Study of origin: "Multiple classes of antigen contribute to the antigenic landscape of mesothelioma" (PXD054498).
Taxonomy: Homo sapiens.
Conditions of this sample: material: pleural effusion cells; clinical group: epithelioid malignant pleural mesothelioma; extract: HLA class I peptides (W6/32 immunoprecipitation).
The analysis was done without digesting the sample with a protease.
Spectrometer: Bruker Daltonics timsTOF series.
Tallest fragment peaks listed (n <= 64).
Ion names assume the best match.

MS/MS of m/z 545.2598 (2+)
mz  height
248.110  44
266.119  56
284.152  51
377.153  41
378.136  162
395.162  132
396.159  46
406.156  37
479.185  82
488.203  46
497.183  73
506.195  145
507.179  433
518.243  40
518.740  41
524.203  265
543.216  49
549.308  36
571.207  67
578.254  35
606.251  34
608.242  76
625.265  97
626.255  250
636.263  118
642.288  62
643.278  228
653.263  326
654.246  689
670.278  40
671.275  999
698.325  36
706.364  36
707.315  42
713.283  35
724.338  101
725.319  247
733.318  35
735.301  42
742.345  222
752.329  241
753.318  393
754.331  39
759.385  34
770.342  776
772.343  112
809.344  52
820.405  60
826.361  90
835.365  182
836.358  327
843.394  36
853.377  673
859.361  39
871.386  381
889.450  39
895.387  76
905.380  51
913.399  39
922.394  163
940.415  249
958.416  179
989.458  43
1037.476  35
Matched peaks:
ion	m/z
b2-H2O	248.11
b2	266.12
b3-H2O	377.15
b3-NH3	378.14
b3	395.16
b3 iso1	396.16
internal EEF	406.16
b4-H2O	506.20
b4-NH3	507.18
b4	524.20
internal HEEF	543.22
a5	643.28
b5-H2O	653.26
b5-NH3	654.25
b5	671.28
a6	742.35
b6-H2O	752.33
b6-NH3	753.32
b6-NH3 iso1	754.33
b6	770.34
a7	843.39
b7-H2O	853.38
b7	871.39
b8-H2O	940.42
b8	958.42
Shortlist:
  QHEEFVTSL	99%
Modified residues: none | Elemental formula: C48H72N12O17 | Precursor error: -8.1 ppm | Matched intensity: 69% | Backbone bonds with an ion: 7 of 8 | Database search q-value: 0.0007 | Species: Homo sapiens | Neutral mass: 1088.505 Da